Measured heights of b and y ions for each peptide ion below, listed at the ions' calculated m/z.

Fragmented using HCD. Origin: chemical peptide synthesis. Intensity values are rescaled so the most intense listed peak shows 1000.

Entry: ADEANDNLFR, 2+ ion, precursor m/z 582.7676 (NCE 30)
175.119 (220) y1
187.071 (600) b2
316.114 (400) b3
322.187 (360) y2
387.151 (70) b4
389.696 (20) y6++
435.271 (160) y3
549.314 (340) y4
664.341 (460) y5
778.384 (1000) y6
849.421 (780) y7
978.464 (260) y8
1093.491 (70) y9

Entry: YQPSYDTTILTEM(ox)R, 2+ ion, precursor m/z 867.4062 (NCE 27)
292.129 (320) b2
322.154 (20) y2
451.197 (30) y3
552.245 (80) y4
665.329 (120) y5
721.845 (1000) y12++
778.413 (50) y6
879.460 (60) y7
980.508 (60) y8
1095.535 (80) y9
1258.598 (60) y10
1345.630 (30) y11
1442.683 (370) y12

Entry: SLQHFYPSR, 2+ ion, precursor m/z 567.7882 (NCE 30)
175.119 (98) y1
201.123 (183) b2
262.151 (37) y2
329.182 (73) b3
359.204 (476) y3
403.701 (720) y6++
466.241 (207) b4
467.730 (146) y7++
522.267 (622) y4
524.272 (98) y8++
613.309 (207) b5
669.336 (1000) y5
776.373 (122) b6
806.394 (902) y6
934.453 (281) y7

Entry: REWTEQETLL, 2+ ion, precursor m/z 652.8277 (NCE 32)
132.102 (150) y1
245.186 (360) y2
286.151 (100) b2
346.234 (20) y3
351.664 (50) b5++
415.693 (80) b6++
472.230 (230) b3
480.215 (110) b7++
530.738 (160) b8++
573.278 (380) b4
587.280 (10) b9++
702.321 (1000) b5
830.379 (680) b6
959.422 (760) b7
1060.469 (780) b8
1173.553 (140) b9

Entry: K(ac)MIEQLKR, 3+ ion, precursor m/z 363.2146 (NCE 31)
175.119 (350) y1
208.653 (30) y3++
272.682 (10) y4++
302.153 (170) b2
303.214 (230) y2
337.203 (120) y5++
393.745 (240) y6++
415.237 (120) b3
416.298 (260) y3
459.265 (120) y7++
544.280 (20) b4
544.357 (450) y4
673.399 (1000) y5
786.483 (200) y6

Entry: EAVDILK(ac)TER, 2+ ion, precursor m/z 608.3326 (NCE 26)
175.119 (60) y1
201.087 (320) b2
300.155 (80) b3
304.162 (70) y2
344.703 (40) y5++
401.245 (80) y6++
405.209 (320) y3
415.182 (120) b4
458.759 (40) y7++
508.293 (120) y8++
528.266 (90) b5
543.811 (10) y9++
575.315 (600) y4
641.350 (30) b6
688.399 (1000) y5
801.483 (300) y6
811.456 (30) b7
916.510 (780) y7
1015.578 (240) y8
1086.615 (10) y9

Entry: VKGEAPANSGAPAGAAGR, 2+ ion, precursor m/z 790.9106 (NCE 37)
175.119 (40) y1
228.171 (70) b2
232.140 (20) y2
285.192 (30) b3
303.178 (30) y3
374.215 (20) y4
431.236 (50) y5
485.272 (70) b5
502.273 (10) y6
540.278 (20) b12++
548.778 (60) y13++
584.297 (20) y14++
599.326 (320) y7
653.362 (20) b7
670.363 (50) y8
727.385 (170) y9
741.376 (80) y17++
814.417 (210) y10
928.460 (160) y11
982.495 (20) b11
999.497 (120) y12
1079.548 (80) b12
1096.549 (1000) y13
1150.585 (10) b13
1167.587 (210) y14
1296.629 (50) y15
1353.651 (290) y16

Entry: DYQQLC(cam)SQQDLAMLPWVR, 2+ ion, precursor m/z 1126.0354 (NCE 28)
175.119 (120) y1
274.187 (30) y2
279.098 (20) b2
407.156 (40) b3
460.267 (30) y3
535.215 (100) b4
557.319 (1000) y4
648.299 (120) b5
670.404 (280) y5
801.444 (140) y6
808.329 (40) b6
872.481 (140) y7
985.565 (80) y8
1100.592 (90) y9
1228.651 (90) y10
1356.709 (30) y11
1443.741 (130) y12
1450.627 (30) b12
1603.772 (110) y13
1716.856 (30) y14

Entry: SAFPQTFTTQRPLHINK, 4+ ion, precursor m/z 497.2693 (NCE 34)
131.081 (1000) y2++
147.113 (360) y1
159.076 (573) b2
261.156 (910) y2
306.145 (202) b3
374.240 (326) y3
403.198 (22) b4
439.272 (34) y7++
452.258 (22) y11+++
503.301 (112) y8++
511.299 (124) y4
553.825 (348) y9++
560.978 (506) y14+++
604.349 (708) y10++
633.317 (45) b11++
677.883 (348) y11++
721.436 (124) y6
728.407 (753) y12++
792.436 (326) y13++
840.963 (79) y14++
877.537 (45) y7
1005.595 (34) y8
1106.643 (34) y9
1207.691 (56) y10
1354.759 (22) y11

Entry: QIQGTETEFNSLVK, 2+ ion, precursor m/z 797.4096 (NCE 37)
147.113 (1000) y1
242.150 (969) b2
246.181 (1000) y2
359.265 (344) y3
370.208 (188) b3
446.297 (750) y4
560.340 (594) y5
707.409 (688) y6
836.451 (312) y7
937.499 (469) y8
1066.542 (219) y9
1167.589 (125) y10
1224.611 (344) y11
1352.669 (62) y12

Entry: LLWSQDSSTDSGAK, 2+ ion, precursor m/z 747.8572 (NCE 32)
147.113 (130) y1
218.150 (30) y2
227.175 (260) b2
275.171 (80) y3
362.203 (300) y4
413.255 (60) b3
477.230 (120) y5
500.287 (70) b4
578.278 (130) y6
634.773 (100) y12++
665.310 (220) y7
752.342 (630) y8
867.369 (530) y9
995.428 (290) y10
1082.460 (1000) y11
1268.539 (400) y12
1381.623 (40) y13

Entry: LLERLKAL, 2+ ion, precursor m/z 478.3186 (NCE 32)
132.102 (330) y1
203.139 (340) y2
227.175 (190) b2
331.234 (60) y3
365.235 (40) y6++
377.253 (60) b6++
412.771 (690) b7++
421.777 (300) y7++
444.318 (20) y4
512.319 (160) b4
600.419 (130) y5
625.403 (100) b5
729.462 (1000) y6
753.498 (630) b6
824.535 (160) b7
842.546 (810) y7

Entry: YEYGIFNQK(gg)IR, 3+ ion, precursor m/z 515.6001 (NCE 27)
175.119 (310) y1
265.674 (20) y3++
288.203 (680) y2
293.113 (1000) b2
329.703 (40) y4++
386.725 (110) y5++
456.177 (80) b3
460.259 (350) y6++
513.198 (260) b4
516.801 (130) y7++
530.341 (740) y3
545.312 (260) y8++
626.282 (270) b5
626.844 (990) y9++
658.399 (560) y4
691.365 (110) y10++
772.442 (750) y5
919.511 (710) y6
1032.595 (40) y7
1089.616 (110) y8

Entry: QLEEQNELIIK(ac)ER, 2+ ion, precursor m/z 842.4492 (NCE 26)
175.119 (130) y1
242.150 (300) b2
304.162 (270) y2
371.193 (210) b3
474.267 (830) y3
500.235 (130) b4
587.351 (1000) y4
592.835 (40) y9++
628.294 (60) b5
657.357 (10) y10++
700.435 (660) y5
742.337 (30) b6
778.420 (40) y12++
813.519 (600) y6
871.379 (60) b7
942.562 (380) y7
984.463 (60) b8
1056.605 (700) y8
1097.547 (80) b9
1184.663 (400) y9
1210.631 (40) b10
1313.706 (430) y10
1442.749 (490) y11
1555.833 (30) y12